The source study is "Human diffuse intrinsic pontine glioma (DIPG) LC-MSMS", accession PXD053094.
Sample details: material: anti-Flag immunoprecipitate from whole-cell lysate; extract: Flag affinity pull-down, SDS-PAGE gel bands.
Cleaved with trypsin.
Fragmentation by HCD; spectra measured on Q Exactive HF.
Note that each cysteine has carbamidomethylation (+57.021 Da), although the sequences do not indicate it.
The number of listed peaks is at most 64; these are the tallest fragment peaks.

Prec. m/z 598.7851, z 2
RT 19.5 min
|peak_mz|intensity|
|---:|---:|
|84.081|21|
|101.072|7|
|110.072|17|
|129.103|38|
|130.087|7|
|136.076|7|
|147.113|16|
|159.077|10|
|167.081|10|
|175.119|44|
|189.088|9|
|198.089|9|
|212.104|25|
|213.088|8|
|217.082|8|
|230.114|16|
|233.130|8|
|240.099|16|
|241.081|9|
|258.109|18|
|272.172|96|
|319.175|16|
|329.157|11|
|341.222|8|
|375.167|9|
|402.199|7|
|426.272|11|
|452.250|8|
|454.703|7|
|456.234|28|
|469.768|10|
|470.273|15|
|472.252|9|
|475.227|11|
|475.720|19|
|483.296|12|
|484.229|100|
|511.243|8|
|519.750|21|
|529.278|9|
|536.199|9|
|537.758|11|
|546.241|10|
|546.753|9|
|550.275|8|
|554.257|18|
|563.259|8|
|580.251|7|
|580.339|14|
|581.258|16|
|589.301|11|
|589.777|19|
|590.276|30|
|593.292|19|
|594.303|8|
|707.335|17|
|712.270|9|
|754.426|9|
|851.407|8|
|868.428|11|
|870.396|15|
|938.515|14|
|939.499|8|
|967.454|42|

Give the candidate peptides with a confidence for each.
1. ASAPYNHHGSR, 99%

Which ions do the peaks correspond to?
- imm. H, 110.072
- imm. Y, 136.076
- b2, 159.077
- y1, 175.119
- b3-18, 212.104
- b3, 230.114
- y3, 319.175
- int. PYN, 375.167
- y4, 456.234
- y8-18(2+), 475.227
- y8-17(2+), 475.720
- y8(2+), 484.229
- y9(2+), 519.750
- y10-18(2+), 554.257
- y10(2+), 563.259
- parent-18(2+), 589.777
- parent-17(2+), 590.276
- y5, 593.292
- y6, 707.335
- y7, 870.396
- y8, 967.454

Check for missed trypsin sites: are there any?
None.

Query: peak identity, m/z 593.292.
Identity of m/z 593.292: y5 - the last 5 residues (HHGSR), charge 1+.

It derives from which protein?
Cleavage and polyadenylation specificity factor subunit 7 (CPSF7, Q8N684), residues 313 to 323.

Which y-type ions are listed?
y1, y3, y4, y5, y6, y7, y8, y9 and y10.